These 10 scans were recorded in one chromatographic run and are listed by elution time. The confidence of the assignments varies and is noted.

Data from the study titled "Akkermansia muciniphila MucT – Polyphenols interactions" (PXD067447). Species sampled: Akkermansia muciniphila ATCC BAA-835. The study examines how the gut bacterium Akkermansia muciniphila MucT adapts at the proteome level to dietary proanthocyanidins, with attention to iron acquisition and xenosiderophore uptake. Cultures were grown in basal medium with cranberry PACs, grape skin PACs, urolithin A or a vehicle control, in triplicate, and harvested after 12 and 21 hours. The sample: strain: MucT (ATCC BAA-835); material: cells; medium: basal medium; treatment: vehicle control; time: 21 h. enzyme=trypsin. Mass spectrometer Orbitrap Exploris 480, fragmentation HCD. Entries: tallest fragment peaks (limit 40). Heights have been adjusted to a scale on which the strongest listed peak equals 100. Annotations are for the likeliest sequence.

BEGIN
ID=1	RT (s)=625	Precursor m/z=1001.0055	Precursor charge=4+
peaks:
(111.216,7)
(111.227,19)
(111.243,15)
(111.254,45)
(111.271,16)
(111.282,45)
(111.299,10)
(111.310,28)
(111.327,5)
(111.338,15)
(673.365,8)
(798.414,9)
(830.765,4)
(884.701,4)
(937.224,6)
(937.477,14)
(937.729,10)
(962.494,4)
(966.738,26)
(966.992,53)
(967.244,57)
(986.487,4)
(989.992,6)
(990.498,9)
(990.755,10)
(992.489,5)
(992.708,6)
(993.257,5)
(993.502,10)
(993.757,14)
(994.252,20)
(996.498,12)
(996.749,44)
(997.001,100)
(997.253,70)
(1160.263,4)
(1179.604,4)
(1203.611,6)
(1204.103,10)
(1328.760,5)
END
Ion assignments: nothing assigned
Candidates, best first: no peptide assigned

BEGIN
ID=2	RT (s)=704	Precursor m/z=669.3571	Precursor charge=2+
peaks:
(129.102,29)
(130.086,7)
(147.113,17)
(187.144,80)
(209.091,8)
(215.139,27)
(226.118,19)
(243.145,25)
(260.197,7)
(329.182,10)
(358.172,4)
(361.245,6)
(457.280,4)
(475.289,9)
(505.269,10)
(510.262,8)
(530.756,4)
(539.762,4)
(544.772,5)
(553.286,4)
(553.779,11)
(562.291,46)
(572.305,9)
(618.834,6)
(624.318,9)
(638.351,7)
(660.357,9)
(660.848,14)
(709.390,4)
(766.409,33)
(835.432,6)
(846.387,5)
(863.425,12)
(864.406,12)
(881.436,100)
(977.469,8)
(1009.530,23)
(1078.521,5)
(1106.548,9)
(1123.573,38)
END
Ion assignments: nothing assigned
Candidates, best first: unknown

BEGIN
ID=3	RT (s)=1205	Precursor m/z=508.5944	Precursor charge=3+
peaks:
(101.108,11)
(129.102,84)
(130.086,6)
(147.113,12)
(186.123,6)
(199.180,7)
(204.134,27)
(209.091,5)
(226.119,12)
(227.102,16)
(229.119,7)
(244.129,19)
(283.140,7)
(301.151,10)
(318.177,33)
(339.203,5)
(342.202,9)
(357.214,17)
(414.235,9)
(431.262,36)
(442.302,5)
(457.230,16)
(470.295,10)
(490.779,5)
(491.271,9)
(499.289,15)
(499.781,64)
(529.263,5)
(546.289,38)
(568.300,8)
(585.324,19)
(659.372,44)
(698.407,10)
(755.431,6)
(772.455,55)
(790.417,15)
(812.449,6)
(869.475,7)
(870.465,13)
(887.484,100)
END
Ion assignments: nothing assigned
Candidates, best first: unassigned
Several fragments fit a peptide of similar m/z: KDLLDINGK [z=2] - y1 147.113, y2 204.134, b2 244.129, y3 318.177, b3 357.214, y4 431.262, b4 470.295, y5 546.289, b5 585.324, y6 659.372, b6 698.407, y7 772.455, b7 812.449, b8 869.475, y8 887.484

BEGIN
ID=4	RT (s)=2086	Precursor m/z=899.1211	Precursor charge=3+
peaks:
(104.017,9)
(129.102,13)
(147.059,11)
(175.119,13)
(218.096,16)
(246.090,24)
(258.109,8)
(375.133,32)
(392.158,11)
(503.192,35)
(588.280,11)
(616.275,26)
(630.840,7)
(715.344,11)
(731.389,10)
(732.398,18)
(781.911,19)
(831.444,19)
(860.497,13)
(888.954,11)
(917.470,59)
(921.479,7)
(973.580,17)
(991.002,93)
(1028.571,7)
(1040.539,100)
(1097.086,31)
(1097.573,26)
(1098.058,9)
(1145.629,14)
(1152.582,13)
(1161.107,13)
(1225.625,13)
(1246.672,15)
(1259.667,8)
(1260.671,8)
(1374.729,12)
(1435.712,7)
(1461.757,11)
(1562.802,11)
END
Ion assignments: nothing assigned
Candidates, best first: none found

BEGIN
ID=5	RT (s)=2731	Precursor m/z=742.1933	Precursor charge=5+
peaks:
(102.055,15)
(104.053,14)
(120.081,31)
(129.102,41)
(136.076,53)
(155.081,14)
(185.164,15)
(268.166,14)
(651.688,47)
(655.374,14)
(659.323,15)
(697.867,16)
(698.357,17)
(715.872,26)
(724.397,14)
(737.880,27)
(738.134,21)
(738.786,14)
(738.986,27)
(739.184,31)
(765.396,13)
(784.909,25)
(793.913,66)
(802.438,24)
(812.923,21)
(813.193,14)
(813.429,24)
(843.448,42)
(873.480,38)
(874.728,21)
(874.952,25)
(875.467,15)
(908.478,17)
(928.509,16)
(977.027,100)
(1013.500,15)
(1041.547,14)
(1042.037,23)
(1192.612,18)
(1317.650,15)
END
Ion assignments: nothing assigned
Candidates, best first: no peptide assigned

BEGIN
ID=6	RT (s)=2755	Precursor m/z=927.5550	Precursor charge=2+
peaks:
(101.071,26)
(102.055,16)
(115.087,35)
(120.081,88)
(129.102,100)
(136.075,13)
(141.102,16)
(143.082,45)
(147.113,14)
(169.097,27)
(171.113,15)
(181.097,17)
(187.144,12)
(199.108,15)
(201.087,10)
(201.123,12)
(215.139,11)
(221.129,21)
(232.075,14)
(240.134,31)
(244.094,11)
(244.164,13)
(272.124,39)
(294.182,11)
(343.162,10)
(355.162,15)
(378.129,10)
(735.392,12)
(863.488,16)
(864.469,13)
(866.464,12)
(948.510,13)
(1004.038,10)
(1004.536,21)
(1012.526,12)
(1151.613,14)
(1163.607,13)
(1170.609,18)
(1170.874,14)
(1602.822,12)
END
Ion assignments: nothing assigned
Candidates, best first: unknown

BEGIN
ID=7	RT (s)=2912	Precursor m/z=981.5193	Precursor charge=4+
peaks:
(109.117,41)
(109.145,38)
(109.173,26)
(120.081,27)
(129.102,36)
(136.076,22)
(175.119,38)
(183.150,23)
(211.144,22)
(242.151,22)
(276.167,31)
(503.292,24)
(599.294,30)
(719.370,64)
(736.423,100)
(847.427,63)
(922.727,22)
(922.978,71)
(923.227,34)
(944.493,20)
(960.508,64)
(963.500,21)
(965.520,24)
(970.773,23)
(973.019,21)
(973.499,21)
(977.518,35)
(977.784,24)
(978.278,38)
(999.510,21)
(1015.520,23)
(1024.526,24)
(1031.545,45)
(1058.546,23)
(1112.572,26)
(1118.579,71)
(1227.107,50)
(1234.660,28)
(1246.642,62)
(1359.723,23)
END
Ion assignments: nothing assigned
Candidates, best first: not identified

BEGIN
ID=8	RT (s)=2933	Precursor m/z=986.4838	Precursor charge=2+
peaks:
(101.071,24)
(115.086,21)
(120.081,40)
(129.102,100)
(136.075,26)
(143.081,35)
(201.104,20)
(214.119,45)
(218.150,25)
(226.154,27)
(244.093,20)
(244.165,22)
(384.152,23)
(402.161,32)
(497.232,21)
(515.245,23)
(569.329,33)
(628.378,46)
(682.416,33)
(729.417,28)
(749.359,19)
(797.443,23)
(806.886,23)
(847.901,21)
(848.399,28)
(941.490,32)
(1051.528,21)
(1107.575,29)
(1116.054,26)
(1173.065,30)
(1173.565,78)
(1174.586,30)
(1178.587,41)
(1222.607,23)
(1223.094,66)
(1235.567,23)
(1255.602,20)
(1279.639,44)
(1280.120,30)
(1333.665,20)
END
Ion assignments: nothing assigned
Candidates, best first: unidentified

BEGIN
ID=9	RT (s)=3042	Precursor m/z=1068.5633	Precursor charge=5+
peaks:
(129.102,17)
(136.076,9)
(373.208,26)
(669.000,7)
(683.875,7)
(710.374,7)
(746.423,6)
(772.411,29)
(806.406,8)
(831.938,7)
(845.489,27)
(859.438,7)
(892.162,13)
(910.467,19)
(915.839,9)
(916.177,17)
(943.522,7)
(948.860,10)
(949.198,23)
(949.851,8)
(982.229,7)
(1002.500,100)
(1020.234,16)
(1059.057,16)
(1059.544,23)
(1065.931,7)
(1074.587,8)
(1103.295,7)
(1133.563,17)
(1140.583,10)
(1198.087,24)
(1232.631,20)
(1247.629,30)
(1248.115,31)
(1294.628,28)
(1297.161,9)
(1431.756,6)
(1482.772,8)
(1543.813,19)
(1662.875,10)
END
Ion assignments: nothing assigned
Candidates, best first: no peptide assigned

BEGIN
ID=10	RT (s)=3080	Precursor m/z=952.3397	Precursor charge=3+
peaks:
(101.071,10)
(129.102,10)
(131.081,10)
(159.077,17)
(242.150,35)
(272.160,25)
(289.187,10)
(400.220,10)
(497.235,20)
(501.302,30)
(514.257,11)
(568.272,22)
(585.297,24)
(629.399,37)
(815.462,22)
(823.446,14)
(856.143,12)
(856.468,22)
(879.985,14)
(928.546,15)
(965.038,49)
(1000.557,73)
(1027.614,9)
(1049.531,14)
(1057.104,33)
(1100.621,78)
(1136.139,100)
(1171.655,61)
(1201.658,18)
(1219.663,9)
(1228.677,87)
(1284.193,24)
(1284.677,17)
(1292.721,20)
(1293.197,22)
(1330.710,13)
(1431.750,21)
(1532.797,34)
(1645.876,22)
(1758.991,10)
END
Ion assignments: nothing assigned
Candidates, best first: none found